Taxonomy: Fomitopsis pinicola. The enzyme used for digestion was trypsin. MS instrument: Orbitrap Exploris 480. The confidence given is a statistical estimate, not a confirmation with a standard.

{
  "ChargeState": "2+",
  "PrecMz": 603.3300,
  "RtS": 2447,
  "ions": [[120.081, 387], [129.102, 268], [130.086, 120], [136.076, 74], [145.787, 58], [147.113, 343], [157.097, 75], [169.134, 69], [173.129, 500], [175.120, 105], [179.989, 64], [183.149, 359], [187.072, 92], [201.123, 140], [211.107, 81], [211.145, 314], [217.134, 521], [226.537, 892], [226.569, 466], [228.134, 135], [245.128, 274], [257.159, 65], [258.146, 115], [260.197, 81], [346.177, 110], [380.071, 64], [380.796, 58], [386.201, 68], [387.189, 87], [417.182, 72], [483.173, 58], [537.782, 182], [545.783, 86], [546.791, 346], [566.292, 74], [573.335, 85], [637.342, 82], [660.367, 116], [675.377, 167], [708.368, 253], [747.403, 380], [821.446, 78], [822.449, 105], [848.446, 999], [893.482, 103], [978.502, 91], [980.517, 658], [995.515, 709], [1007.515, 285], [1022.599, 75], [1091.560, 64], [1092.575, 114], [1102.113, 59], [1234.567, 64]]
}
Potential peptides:
1) LPFTSSNQAIK [near certain, 99%]
Elemental formula: C54H88N14O17 | Monoisotopic mass: 1204.6452 Da | Precursor mass error: +0.2 ppm | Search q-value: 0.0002 | From protein: T6SS Phospholipase effector Tle1-like catalytic domain-containing protein (FOMPIDRAFT_1022395, S8FQ71) | Residues: 210-220 | Observed mass: 1204.645 Da | Order taken from the database: N7-A9
Marked peaks: 147.113 [y1], 260.197 [y2], 573.335 [y5], 660.367 [y6], 747.403 [y7], 848.446 [y8], 995.515 [y9], 1092.575 [y10], 546.791 [y10 2+], 211.145 [b2], 129.102 [y1-H2O], 130.086 [y1-NH3], 537.782 [y10-H2O 2+], 183.149 [a2], 217.134 [int. PF-CO], 245.128 [int. PF], 346.177 [int. PFT], 120.081 [imm F]
Probable second peptide in the scan: VQSAFSQITAR (2+), giving 175.120 [y1], 228.134 [b2], 386.201 [b4], 675.377 [y6], 822.449 [y7], 893.482 [y8], 980.517 [y9]